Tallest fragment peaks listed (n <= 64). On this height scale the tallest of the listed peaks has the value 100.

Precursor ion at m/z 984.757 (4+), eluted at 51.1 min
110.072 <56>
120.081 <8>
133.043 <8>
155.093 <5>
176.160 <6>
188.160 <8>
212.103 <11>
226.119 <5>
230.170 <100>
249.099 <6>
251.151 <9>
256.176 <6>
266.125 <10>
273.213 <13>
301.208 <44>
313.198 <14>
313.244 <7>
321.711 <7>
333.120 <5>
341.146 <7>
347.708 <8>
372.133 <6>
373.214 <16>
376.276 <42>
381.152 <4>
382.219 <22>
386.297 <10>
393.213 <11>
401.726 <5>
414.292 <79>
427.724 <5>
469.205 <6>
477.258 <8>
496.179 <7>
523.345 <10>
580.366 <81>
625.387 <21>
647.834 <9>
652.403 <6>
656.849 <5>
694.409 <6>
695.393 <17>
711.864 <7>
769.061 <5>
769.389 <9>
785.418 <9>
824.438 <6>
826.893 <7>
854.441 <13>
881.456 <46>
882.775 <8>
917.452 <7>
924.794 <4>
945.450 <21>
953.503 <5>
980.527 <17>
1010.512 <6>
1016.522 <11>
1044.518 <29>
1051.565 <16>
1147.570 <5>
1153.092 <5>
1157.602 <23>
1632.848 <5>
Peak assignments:
y1 +K[TMT6plex]: 376.276
y2 +F: 523.345
y3 +G: 580.366
y4 +D: 695.393
y5 +E: 824.438
y6 +G: 881.456
y7 +V: 980.527
y8 +A: 1051.565
y13: 1632.848
b1 +[TMT6plex]-A: 301.208
b2 +L: 414.292
b4 +PN: 625.387
b5 +C[Carbamidomethyl]: 785.418
b6 +C[Carbamidomethyl]: 945.450
b7 +V: 1044.518
b8 +I: 1157.602
b9++ +H: 647.834
b10++ +Q: 711.864
b12++ +DD: 826.893
b19+++: 924.794
a1: 273.213
a2: 386.297
a6: 917.452
a7: 1016.522
PN internal: 212.103
PQ internal: 226.119
IH internal: 251.151
HQ internal: 266.125
PQD internal: 341.146
PNC[Carbamidomethyl] internal: 372.133
HQD internal: 381.152
PQDQ internal: 469.205
HQDD internal: 496.179
FFK[TMT6plex] internal: 652.403
immonium H: 110.072
immonium F: 120.081
immonium C(cam): 133.043
whole tag: 230.170
Sequences that fit:
1) [TMT6plex]-ALPNC[Carbamidomethyl]C[Carbamidomethyl]VIHQDDFFK[TMT6plex]PQDQIAVGEDGFK[TMT6plex] (99%)
Elemental formula: C167[13C]12H274N41[15N]3O51S2
Calculated monoisotopic mass: 3934.9955 Da
Protein: Nicotinamide riboside kinase 2 (Nmrk2, Q9D7C9)
Location: 25-52
Measured neutral mass: 3934.999 Da
Order not fixed by the main ion series: P3-N4, F13-K15, P16-Q19

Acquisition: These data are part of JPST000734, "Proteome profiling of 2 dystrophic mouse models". The sample under study is from Mus musculus. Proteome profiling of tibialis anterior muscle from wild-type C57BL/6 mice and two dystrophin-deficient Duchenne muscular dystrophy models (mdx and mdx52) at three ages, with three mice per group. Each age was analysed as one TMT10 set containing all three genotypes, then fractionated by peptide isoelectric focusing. Sample conditions: strain: C57BL/6 background; material: tibialis anterior muscle; health: mixed: healthy and Duchenne muscular dystrophy models; multiplexed genotypes: wild type, mdx, mdx52 (3 mice each); fraction: IEF fraction 39. Protein digestion was performed with trypsin. Fragmentation was carried out by HCD, with Q Exactive as the instrument.